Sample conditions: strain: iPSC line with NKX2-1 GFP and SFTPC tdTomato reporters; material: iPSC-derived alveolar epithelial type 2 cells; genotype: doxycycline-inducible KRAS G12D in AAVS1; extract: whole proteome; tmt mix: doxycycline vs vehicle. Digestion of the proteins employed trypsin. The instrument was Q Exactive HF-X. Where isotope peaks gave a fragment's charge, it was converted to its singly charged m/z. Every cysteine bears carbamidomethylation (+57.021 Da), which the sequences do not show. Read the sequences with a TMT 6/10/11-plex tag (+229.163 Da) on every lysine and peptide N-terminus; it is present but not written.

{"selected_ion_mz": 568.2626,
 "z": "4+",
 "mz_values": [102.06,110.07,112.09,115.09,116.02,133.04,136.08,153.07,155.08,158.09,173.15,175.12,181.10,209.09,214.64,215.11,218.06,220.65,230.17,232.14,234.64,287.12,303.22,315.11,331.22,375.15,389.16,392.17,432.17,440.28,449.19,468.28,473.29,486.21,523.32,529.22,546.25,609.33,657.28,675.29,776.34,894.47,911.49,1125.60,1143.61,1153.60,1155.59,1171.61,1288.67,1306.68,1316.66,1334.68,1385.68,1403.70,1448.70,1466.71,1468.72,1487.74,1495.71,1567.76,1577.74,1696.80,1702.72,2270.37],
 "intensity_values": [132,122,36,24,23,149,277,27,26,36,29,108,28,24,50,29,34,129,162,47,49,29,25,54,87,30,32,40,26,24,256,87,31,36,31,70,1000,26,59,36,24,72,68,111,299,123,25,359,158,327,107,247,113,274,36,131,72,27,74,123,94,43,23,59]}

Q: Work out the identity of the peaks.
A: 175.12 = y1 +R; 232.14 = y2 +G; 392.17 = y3 +C; 449.19 = y4 +G; 546.25 = y5 +P; 675.29 = y6 +E; 776.34 = y7 +T; 331.22 = b1 +T; 468.28 = b2 +H; 234.64 = b2^2; 911.49 = b6; 1171.61 = b8 +PY; 1334.68 = b9 +Y; 158.09 = y1-17; 215.11 = y2-17; 375.15 = y3-17; 432.17 = y4-17; 529.22 = y5-17; 657.28 = y6-18; 894.47 = b6-17; 1153.60 = b8-18; 1316.66 = b9-18; 1577.74 = b11-18; 303.22 = a1; 440.28 = a2; 1143.61 = a8; 1306.68 = a9; 155.08 = int. PG; 218.06 = int. GC; 315.11 = int. PGC; 102.06 = imm(E); 110.07 = imm(H); 112.09 = imm(R-17); 133.04 = imm(C(cam)); 136.08 = imm(Y); 230.17 = cleaved tag

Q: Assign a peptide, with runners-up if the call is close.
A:
1. THTGERPYYCTEPGCGR (prob. 0.99)